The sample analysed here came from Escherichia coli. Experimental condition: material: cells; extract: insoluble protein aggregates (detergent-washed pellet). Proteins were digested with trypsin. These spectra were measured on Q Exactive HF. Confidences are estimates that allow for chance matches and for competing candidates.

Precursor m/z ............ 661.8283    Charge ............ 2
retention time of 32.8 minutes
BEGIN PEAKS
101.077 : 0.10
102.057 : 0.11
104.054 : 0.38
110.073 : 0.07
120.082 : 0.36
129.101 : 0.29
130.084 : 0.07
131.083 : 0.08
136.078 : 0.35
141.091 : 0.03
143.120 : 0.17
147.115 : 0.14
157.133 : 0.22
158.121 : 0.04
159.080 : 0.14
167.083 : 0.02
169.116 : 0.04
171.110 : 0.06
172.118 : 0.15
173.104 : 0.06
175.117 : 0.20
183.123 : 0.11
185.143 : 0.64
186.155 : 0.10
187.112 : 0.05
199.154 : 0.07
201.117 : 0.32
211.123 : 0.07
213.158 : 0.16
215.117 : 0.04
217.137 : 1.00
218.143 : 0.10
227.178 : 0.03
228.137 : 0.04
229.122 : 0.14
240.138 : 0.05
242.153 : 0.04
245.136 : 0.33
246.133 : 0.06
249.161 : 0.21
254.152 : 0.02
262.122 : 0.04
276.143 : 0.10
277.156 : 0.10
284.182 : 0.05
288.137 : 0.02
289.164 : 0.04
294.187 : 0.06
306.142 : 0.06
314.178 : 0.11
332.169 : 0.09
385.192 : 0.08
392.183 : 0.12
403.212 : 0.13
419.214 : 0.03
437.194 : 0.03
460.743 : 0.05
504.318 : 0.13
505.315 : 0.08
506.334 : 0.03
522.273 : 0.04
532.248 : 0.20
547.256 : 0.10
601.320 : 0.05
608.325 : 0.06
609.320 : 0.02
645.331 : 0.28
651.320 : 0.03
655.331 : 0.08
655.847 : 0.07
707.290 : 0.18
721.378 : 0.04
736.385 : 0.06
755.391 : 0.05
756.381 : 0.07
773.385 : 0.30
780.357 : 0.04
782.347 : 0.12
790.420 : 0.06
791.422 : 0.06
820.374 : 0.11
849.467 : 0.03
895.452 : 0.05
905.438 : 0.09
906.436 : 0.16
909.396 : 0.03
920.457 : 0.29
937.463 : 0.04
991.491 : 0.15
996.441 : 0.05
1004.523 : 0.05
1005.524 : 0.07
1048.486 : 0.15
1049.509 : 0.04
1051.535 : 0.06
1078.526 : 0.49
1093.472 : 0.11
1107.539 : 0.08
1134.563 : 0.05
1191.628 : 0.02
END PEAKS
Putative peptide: MLSAFQLENNR
Match probability: 99%
Chemical formula: C56H91N17O18S
Theoretical neutral mass: 1321.6449 Da
Cleavages seen: 9 of 10
Protein match: Magnesium transport protein CorA (corA, P0ABI6)
Protein's organism: Escherichia coli
Observed mass: 1321.642 Da
Order not shown by the fragments: A4-F5
Labelled peaks: y1+ +R 175.117, y2+ +N 289.164, y3+ +N 403.212, y4+ +E 532.248, y5+ +L 645.331, y6+ +Q 773.385, y8+ +AF 991.491, y9+ +S 1078.526, y10+ +L 1191.628, b2+ +ML 245.136, b3+ +S 332.169, b7+ 791.422, b8+ +E 920.457, y6-H2O+ 755.391, b4-H2O+ 385.192, a2+ 217.137, immonium E 102.057, immonium M 104.054, immonium F 120.082